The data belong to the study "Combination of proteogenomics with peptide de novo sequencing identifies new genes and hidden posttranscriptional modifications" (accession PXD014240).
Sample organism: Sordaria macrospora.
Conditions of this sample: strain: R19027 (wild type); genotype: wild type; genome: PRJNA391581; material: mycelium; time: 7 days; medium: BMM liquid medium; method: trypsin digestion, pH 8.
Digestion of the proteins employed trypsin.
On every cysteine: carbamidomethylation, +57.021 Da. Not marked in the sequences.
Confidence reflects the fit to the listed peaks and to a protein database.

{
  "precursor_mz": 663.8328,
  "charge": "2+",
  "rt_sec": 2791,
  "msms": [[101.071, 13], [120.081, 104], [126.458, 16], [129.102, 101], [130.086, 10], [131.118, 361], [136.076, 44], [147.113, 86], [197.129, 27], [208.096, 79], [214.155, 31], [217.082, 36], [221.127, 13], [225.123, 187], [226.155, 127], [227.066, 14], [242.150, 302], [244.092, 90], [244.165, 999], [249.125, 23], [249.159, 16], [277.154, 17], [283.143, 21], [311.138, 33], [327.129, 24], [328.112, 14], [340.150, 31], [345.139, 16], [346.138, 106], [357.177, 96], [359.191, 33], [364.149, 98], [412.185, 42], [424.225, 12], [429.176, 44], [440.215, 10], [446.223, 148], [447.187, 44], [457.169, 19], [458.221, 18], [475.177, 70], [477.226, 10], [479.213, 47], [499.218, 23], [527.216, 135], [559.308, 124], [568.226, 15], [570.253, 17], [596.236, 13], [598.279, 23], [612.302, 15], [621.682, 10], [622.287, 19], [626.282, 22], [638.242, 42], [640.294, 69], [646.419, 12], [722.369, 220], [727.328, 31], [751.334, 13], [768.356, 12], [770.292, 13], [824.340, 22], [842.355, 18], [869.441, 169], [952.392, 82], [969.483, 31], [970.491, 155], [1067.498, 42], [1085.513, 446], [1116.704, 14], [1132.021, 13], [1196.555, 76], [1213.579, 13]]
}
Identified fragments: 147.113 y1, 244.165 y2, 359.191 y3, 446.223 y4, 559.308 y5, 722.369 y6, 869.441 y7, 970.491 y8, 1085.513 y9, 1213.579 y10, 242.150 b2, 357.177 b3, 458.221 b4, 768.356 b6, 129.102 y1-H2O, 130.086 y1-NH3, 226.155 y2-H2O, 1067.498 y9-H2O, 1196.555 y10-NH3, 598.279 y10-H2O^2, 225.123 b2-NH3, 340.150 b3-NH3, 440.215 b4-H2O, 751.334 b6-NH3, 214.155 a2, 217.082 internal-DT, 221.127 internal-TF-CO, 244.092 internal-QD, 249.125 internal-TF, 249.159 internal-YI-CO, 277.154 internal-YI, 283.143 internal-FY-CO, 311.138 internal-FY, 327.129 internal-QDT-H2O, 345.139 internal-QDT, 346.138 internal-DTF-H2O, 364.149 internal-DTF, 412.185 internal-TFY, 424.225 internal-FYI, 479.213 internal-YISD, 527.216 internal-DTFY, 101.071 immonium Q, 120.081 immonium F, 136.076 immonium Y
First choice: LQDTFYISDPK
P(correct): 99%
Formula: C61H91N13O20
Calculated monoisotopic mass: 1325.6503 Da
Matched intensity: 79%
Bonds covered: 10 of 10
Source protein: Phenylalanine--tRNA ligase alpha subunit (SMACR_09396, A0A8S8ZH54)
Location: 279-289
Organism: Sordaria macrospora
Neutral mass: 1325.651 Da